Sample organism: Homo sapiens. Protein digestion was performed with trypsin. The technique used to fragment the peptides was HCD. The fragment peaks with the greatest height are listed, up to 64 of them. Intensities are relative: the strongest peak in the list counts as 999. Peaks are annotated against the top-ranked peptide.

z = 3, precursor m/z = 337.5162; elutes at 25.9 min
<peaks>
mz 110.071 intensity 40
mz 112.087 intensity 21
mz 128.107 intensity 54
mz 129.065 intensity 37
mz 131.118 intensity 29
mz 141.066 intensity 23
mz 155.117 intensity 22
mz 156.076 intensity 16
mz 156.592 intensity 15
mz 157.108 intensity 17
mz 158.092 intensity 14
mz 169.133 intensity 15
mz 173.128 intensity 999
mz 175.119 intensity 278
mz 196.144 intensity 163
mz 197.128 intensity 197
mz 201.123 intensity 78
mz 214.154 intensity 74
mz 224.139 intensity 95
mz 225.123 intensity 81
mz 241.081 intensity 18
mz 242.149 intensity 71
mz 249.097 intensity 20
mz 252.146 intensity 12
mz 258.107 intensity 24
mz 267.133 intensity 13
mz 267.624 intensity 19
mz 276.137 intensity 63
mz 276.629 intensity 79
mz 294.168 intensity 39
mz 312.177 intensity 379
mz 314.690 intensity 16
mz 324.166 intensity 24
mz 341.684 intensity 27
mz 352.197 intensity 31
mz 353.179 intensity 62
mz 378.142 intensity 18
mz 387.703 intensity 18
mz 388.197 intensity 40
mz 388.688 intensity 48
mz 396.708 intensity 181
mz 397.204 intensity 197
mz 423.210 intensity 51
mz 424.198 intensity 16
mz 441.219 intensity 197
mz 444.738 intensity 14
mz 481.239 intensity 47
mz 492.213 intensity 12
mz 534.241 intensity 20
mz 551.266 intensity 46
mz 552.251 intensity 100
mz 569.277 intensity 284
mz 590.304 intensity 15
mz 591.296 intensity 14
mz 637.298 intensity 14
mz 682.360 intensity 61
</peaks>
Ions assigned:
175.119,y1+
312.177,y2+
156.592,y2++
441.219,y3+
569.277,y4+
682.360,y5+
341.684,y5++
201.123,b2+
157.108,y1-H2O+
158.092,y1-NH3+
294.168,y2-H2O+
423.210,y3-H2O+
551.266,y4-H2O+
552.251,y4-NH3+
276.137,y4-H2O++
276.629,y4-NH3++
396.708,y6-H2O++
397.204,y6-NH3++
173.128,a2+
214.154,internal-LQ-CO
242.149,internal-LQ
258.107,internal-QE
110.071,immonium H
112.087,immonium R-NH3
Top candidate: SLQLQEHR - almost certain, 99%
Modified residues: none
Calculated monoisotopic mass: 1009.5305 Da
Precursor error: -3.7 ppm
Matched intensity: 73%
Protein match: Cytohesin-interacting protein (CYTIP, O60759)
Protein positions: 194-201
Protein's organism: Homo sapiens
Measured neutral mass: 1009.527 Da